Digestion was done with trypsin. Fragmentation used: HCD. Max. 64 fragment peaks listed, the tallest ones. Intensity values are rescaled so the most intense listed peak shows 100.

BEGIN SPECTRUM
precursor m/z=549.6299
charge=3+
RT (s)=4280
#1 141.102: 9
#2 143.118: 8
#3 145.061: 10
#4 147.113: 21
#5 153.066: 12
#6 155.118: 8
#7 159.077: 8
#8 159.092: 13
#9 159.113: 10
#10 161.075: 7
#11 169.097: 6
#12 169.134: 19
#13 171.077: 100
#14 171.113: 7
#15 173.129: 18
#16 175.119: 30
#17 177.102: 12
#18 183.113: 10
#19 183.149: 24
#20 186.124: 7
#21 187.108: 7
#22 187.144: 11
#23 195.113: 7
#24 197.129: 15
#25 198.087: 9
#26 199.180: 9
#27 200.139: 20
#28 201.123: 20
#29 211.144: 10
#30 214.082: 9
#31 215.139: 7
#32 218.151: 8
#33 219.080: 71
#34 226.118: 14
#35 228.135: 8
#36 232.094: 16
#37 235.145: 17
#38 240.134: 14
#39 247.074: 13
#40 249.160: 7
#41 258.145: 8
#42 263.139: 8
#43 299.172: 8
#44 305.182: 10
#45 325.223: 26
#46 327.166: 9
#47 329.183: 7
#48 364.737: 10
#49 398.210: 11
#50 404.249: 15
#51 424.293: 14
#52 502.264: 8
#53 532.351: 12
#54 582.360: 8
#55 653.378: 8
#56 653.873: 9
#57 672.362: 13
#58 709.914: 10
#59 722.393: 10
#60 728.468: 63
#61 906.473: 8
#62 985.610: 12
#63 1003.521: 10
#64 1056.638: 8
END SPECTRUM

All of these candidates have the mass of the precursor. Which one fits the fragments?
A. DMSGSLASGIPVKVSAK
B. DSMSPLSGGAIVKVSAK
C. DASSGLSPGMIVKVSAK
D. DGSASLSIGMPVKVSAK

Candidate A, DMSGSLASGIPVKVSAK. Matched ions (b and y): 10 for A, 5 for B, 5 for C and 7 for D.

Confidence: very strong, 99%
Explained peaks:
147.113  y1
200.139  y2-H2O
201.123  y2-NH3
214.082  int SGS-H2O
218.151  y2
219.080  a2
232.094  int SGS
240.134  int GSL-H2O
247.074  b2
258.145  int GSL
305.182  y3
325.223  int PVK
329.183  int GSLA
364.737  y7^2+
404.249  y4
424.293  int PVKV
532.351  y5
582.360  int PVKVSA
728.468  y7
985.610  y10
1056.638  y11